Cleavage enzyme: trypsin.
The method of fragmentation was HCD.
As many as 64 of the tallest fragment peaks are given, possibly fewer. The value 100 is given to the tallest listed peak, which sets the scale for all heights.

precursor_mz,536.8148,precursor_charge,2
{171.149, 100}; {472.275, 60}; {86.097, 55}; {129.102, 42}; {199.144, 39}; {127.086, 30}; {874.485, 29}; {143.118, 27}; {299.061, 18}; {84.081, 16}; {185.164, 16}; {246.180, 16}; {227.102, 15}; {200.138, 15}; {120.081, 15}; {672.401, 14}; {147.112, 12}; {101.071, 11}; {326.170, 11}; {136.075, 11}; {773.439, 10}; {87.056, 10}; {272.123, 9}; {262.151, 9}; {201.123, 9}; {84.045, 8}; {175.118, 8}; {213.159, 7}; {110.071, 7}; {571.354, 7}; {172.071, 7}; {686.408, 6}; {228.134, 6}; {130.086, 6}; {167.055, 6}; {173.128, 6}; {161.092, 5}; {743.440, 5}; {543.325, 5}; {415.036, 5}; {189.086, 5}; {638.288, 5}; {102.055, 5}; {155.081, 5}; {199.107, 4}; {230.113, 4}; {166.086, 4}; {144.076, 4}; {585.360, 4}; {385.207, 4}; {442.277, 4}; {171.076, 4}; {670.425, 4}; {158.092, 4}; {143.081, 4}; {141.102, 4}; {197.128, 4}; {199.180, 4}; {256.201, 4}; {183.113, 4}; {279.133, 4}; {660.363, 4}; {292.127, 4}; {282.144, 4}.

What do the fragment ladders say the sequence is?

Precursor (2+) at m/z 536.8148: neutral mass 1071.615 Da.

y ladder (C-terminus first), start = water + proton (19.018):
y1 147.112: +128.094 = K
y2 246.180: +99.068 = V
y4 472.275: +226.095 = a gap that fits E + P (order open)
y5 585.360: +113.085 = L/I
y6 686.408: +101.048 = T
y7 773.439: +87.031 = S
y8 874.485: +101.046 = T
Last y -> MH+ (whole peptide): 198.14 = possibly V + V

Result: [198.14]TSTL[226.095]VK, incomplete where a mass is shown. L is written for L/I.

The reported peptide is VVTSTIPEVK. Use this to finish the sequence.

198.14 = VV (calculated 198.137)
226.095 = PE (calculated 226.095)
Calculated mass 1071.618 Da; observed 1071.615 Da.

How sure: very high
Peak assignments: 147.112 [y1]; 246.180 [y2]; 472.275 [y4]; 585.360 [y5]; 686.408 [y6]; 773.439 [y7]; 874.485 [y8]; 199.144 [b2]; 129.102 [y1-H2O]; 130.086 [y1-NH3]; 171.149 [a2]; 161.092 [TS-CO internal]; 171.076 [TS-H2O internal]; 173.128 [VT-CO internal]; 183.113 [VT-H2O internal]; 189.086 [TS internal]; 199.107 [PE-CO internal]; 201.123 [VT internal]; 227.102 [PE internal]; 326.170 [PEV internal]; 84.045 [imm. E-H2O]; 84.081 [imm. K-NH3]; 86.097 [imm. L/I]; 102.055 [imm. E]